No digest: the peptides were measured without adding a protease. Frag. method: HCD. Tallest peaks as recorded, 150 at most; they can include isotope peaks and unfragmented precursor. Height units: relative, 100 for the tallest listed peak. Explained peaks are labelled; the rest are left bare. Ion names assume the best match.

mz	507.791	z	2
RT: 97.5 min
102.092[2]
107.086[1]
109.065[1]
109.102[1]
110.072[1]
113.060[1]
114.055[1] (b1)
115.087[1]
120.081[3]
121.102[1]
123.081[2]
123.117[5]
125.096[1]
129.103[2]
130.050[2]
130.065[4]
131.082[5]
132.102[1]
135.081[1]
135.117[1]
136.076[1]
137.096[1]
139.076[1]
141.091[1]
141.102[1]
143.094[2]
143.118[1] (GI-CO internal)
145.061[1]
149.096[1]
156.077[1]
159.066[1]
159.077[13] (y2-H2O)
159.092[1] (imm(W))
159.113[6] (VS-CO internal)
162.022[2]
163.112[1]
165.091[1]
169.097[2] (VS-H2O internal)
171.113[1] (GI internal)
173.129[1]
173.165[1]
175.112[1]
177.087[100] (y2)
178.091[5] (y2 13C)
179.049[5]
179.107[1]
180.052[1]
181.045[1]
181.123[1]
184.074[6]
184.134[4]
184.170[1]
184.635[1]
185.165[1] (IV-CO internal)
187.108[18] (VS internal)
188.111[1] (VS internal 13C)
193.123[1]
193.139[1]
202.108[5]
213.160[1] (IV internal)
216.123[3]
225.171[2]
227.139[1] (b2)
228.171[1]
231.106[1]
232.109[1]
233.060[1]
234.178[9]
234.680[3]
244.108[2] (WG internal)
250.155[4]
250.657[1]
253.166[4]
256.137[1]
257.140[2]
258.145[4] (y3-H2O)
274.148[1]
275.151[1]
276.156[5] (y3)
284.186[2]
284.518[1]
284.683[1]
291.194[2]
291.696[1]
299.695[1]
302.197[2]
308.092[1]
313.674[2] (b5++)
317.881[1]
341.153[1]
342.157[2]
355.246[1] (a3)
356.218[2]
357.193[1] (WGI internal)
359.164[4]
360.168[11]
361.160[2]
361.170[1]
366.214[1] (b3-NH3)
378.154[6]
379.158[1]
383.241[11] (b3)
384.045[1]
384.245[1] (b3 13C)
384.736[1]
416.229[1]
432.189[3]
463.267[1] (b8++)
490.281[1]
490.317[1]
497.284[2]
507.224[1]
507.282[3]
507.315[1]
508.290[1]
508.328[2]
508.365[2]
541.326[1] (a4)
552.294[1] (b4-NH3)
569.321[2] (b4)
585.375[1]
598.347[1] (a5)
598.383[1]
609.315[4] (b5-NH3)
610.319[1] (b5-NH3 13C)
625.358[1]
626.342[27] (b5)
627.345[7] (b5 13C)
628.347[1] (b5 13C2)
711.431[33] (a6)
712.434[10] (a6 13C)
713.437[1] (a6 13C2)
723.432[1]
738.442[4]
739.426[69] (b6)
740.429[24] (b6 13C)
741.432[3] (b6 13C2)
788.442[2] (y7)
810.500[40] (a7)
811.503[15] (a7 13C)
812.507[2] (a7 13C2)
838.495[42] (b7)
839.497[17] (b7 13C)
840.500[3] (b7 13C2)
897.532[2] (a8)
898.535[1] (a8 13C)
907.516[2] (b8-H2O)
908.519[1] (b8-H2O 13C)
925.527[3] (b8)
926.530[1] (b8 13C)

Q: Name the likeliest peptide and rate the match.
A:
  (ac)-ALRWGIVSA	99%